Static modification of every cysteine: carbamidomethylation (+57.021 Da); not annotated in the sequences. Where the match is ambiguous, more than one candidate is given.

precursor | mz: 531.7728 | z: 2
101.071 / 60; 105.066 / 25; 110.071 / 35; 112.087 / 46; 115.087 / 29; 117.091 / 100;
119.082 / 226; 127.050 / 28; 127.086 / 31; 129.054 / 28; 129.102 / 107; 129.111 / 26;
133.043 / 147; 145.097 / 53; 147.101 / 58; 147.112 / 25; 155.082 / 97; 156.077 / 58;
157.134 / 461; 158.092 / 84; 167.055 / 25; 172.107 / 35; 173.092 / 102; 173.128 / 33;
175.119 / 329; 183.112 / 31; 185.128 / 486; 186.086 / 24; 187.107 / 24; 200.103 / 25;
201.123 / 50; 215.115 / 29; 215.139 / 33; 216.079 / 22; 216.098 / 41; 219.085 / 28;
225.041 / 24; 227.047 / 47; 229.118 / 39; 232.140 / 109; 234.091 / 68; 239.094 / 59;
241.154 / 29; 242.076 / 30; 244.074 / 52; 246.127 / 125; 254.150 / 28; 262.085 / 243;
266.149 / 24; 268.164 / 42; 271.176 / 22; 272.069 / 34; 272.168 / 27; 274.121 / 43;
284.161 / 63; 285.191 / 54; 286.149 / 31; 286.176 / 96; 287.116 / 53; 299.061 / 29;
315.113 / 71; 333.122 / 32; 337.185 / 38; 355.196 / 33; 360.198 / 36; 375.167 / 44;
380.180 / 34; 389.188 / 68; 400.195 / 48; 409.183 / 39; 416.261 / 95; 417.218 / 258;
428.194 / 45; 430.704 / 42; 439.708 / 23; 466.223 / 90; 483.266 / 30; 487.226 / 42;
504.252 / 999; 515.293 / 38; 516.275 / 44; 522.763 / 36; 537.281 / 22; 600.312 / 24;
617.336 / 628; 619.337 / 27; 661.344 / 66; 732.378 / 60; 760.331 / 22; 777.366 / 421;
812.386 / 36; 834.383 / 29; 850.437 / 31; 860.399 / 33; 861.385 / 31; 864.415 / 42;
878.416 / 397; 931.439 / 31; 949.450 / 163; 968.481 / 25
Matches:
1. LATCLSGQGR: 99%
Chemical formula: C42H75N15O15S; Theoretical neutral mass: 1061.5288 Da; Precursor error: +2.1 ppm; Matched intensity: 74%; Backbone bonds with an ion: 9 of 9; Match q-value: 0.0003; Protein match: AAA+ ATPase domain-containing protein (CHLRE_17g747247v5, A0A2K3CS49); Species: Chlamydomonas reinhardtii; Measured neutral mass: 1061.531 Da; Order not shown by the fragments: none
Fragment matches: 101.07 immonium Q, 112.09 immonium R-17, 133.04 immonium C(cam), 145.10 internal AT-28, 155.08 internal AT-18, 157.13 a2, 158.09 y1-17, 173.09 internal AT, 173.13 internal LS-28, 175.12 y1, 183.11 internal LS-18, 185.13 b2, 186.09 internal GQ, 201.12 internal LS, 215.12 y2-17, 232.14 y2, 234.09 internal TC-28, 244.07 internal TC-18, 246.13 internal CL-28, 262.09 internal TC, 268.16 b3-18, 274.12 internal CL, 286.18 b3, 315.11 internal ATC-18, 333.12 internal ATC, 360.20 y3, 375.17 internal TCL, 380.18 y7-18^2, 389.19 y7^2, 400.20 y4-17, 417.22 y4, 428.19 b4-18, 430.70 y8-18^2, 439.71 y8^2, 466.22 y9-18^2, 487.23 y5-17, 504.25 y5, 522.76 parent-18^2, 600.31 y6-17, 617.34 y6, 777.37 y7, 860.40 y8-18, 861.39 y8-17, 878.42 y8, 931.44 y9-18, 949.45 y9

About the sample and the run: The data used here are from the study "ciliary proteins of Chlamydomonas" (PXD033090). Source organism: Chlamydomonas reinhardtii. Sample conditions: strain: 21gr (CC-1690, mt+); genotype: wild type; material: cilia. The peptides result from digestion with trypsin. Fragmentation was carried out by HCD, with Q Exactive HF as the instrument.